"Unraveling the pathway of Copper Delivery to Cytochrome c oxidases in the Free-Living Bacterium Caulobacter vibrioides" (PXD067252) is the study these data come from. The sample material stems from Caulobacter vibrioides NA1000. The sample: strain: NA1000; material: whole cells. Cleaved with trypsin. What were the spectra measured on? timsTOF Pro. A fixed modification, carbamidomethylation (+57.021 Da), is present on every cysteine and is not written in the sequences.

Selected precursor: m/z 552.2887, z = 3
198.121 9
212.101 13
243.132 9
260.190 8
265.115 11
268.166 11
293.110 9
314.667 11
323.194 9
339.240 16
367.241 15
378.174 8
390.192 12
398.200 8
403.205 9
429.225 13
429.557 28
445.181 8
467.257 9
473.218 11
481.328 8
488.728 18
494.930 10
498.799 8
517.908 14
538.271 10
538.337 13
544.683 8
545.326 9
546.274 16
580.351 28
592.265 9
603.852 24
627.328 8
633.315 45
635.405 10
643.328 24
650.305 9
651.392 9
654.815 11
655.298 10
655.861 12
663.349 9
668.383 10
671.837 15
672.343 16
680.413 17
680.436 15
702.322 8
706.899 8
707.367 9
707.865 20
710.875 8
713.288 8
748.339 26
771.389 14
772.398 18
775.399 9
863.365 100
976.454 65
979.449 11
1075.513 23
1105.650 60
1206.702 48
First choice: IGAAGPIVIDN(deam)SSHFR
Posterior probability: 99%
PTMs: deamidation on N11
Molecular formula: C73H115N21O23
Monoisotopic mass: 1653.8475 Da
Precursor error: -1.9 ppm
Bond coverage: 11 of 15
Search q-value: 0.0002
Peak annotations: internal GPI 268.166; b(6) 467.257; y(8)++ 488.728; y(9)++ 538.271; y(4) 546.274; b(7) 580.351; y(5) 633.315; y(11)++ 643.328; y(12)++ 671.837; y(12)++ iso1 672.343; y(13)++ 707.367; y(6) 748.339; y(15)++ 771.389; y(7) 863.365; y(8) 976.454; y(9) 1075.513